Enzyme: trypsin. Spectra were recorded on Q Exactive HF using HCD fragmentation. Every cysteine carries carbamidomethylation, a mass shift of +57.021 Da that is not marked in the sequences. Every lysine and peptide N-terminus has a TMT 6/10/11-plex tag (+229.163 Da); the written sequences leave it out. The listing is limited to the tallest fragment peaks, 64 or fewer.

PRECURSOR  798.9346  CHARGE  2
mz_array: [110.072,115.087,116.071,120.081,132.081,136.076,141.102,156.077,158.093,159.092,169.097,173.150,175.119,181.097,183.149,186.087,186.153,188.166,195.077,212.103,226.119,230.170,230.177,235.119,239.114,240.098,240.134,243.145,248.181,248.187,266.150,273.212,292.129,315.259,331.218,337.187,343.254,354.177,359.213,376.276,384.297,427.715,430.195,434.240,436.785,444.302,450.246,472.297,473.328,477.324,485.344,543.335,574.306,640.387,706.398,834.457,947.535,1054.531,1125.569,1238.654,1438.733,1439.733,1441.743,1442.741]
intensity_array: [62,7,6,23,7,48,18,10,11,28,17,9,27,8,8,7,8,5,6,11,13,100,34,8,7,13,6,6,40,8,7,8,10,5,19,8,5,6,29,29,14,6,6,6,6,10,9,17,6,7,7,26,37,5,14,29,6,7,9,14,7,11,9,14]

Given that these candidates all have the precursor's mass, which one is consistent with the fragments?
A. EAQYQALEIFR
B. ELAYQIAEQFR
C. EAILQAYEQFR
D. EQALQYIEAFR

Select B (ELAYQIAEQFR). How many b and y ions does each candidate match? 3 for A, 11 for B, 6 for C and 3 for D.

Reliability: high, 99%
Annotated peaks:
120.081  immonium F
136.076  immonium Y
158.093  y1-NH3
175.119  y1
230.170  whole tag
331.218  a1
359.213  b1
444.302  a2
450.246  y3
472.297  b2
543.335  b3
706.398  b4
834.457  b5
947.535  b6
1054.531  y8
1125.569  y9
1238.654  y10